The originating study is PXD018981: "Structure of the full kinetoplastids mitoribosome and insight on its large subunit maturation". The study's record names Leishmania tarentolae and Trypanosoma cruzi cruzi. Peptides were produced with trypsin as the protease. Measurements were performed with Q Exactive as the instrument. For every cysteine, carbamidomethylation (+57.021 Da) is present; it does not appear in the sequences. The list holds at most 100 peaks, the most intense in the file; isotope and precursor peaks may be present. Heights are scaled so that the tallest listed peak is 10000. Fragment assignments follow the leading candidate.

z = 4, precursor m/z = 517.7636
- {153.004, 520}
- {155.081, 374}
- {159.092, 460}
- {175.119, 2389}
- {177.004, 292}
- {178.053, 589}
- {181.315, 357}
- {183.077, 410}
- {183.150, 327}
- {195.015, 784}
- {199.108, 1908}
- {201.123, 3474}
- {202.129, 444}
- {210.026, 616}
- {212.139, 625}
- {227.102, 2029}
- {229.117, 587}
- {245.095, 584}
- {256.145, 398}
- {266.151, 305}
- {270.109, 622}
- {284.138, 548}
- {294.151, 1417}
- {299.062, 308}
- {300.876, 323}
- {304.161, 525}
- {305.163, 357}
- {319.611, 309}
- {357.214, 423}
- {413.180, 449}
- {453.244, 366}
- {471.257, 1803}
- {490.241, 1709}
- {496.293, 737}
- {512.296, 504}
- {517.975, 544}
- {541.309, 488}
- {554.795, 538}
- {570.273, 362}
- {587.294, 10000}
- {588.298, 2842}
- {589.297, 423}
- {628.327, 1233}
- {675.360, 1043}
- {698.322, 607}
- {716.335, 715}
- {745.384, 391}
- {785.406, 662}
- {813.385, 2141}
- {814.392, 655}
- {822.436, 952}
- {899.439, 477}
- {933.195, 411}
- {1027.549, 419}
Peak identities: 175.119: y1, 304.161: y2, 490.241: y3, 587.294: y4, 294.151: y4++, 716.335: y5, 813.385: y6, 229.117: b2, 357.214: b3, 471.257: b4, 554.795: b10++, 628.327: b11++, 570.273: y4-NH3, 453.244: b4-H2O, 698.322: b6-NH3, 201.123: a2, 199.108: int(PE-CO), 227.102: int(PE), 245.095: int(PM(+15.99)), 256.145: int(PW-CO), 266.151: int(PPA), 284.138: int(PW), 413.180: int(EPW), 159.092: imm. W, 202.129: a2 13C, 588.298: y4 13C, 589.297: y4 13C2, 814.392: y6 13C
Proposed sequence: DLKNPM(+15.99)KPPAFPEPWER
Confidence: very high, 99%
Modifications: oxidation on M6; Theoretical neutral mass: 2067.0248 Da; Intensity explained: 75%; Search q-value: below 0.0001; Protein's organism: Leishmania tarentolae; Precursor neutral mass: 2067.025 Da